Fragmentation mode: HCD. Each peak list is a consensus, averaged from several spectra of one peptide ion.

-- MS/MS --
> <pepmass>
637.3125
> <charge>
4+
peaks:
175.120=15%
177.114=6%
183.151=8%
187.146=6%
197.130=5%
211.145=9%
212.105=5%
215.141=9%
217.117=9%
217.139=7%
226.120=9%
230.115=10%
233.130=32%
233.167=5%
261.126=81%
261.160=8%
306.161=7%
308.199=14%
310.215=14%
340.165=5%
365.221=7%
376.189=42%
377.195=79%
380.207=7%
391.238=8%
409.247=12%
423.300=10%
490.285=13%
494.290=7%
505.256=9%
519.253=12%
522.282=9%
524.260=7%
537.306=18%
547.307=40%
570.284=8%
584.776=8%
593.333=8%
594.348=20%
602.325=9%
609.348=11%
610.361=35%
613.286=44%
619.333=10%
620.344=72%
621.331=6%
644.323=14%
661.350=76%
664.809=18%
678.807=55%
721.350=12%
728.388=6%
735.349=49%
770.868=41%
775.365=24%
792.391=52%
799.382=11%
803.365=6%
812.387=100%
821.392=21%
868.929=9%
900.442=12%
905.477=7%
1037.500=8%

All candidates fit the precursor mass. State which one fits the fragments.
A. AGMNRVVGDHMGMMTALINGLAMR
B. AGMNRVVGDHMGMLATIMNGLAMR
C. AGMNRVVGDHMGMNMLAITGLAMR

B (AGMNRVVGDHMGMLATIMNGLAMR). Count of matched b and y ions: 13 for A, 18 for B and 13 for C.

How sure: very high, 99%
Fragment matches: 812.387 is b16-H2O++; 377.195 is y3; 661.350 is y6; 678.807 is b13++; 792.391 is y7; 735.349 is b14++; 613.286 is b12++; 770.868 is b15++; 547.307 is y5; 775.365 is y7-NH3; 821.392 is b16++; 175.120 is y1; 644.323 is y6-NH3; 490.285 is y4; 519.253 is b10++; 900.442 is b9; 868.929 is b17-H2O++; 215.141 is int(TI); 584.776 is b11++; 1037.500 is b10; 905.477 is y8; 306.161 is y2; 187.146 is int(TI-CO); 728.388 is b7; 197.130 is int(TI-H2O)